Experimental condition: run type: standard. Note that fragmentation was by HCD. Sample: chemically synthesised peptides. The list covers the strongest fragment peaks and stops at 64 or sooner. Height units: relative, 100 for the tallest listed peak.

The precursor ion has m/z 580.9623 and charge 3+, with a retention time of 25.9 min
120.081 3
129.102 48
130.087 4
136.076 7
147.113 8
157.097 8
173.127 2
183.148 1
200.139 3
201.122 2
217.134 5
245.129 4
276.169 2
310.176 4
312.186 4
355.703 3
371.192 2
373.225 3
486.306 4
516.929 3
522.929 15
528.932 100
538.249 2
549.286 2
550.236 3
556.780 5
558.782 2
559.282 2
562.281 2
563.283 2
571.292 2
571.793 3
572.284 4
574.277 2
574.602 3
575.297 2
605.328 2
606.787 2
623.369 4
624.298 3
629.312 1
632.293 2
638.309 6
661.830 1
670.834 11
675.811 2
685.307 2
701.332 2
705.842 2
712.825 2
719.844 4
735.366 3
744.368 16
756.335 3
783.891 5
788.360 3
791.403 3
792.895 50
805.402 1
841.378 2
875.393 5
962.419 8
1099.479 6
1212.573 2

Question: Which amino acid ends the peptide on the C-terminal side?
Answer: K, lysine.

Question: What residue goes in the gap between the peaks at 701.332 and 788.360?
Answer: The residue mass of serine (S) is 87.032, which matches the gap of 87.028.

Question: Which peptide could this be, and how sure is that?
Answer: GVPFKIHSSSNNYYK
Conf.: 0.99
Competing matches: -

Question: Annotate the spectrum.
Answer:
m/z 528.932: y13³⁺
m/z 792.895: y13²⁺
m/z 129.102: a2
m/z 744.368: y12²⁺
m/z 670.834: y11²⁺
m/z 157.097: b2
m/z 147.113: y1
m/z 962.419: y8
m/z 136.076: Imm-Y
m/z 1099.479: y9
m/z 217.134: internal-PF-CO
m/z 783.891: y13-H2O²⁺
m/z 875.393: y7
m/z 486.306: internal-PFKI
m/z 310.176: y2
m/z 245.129: internal-PF
m/z 623.369: internal-PFKIH
m/z 130.087: y1-NH3
m/z 373.225: internal-PFK
m/z 788.360: y6
m/z 120.081: Imm-F
m/z 735.366: y12-H2O²⁺
m/z 606.787: y10²⁺
m/z 701.332: y5
m/z 1212.573: y10
m/z 276.169: internal-FK
m/z 661.830: y11-H2O²⁺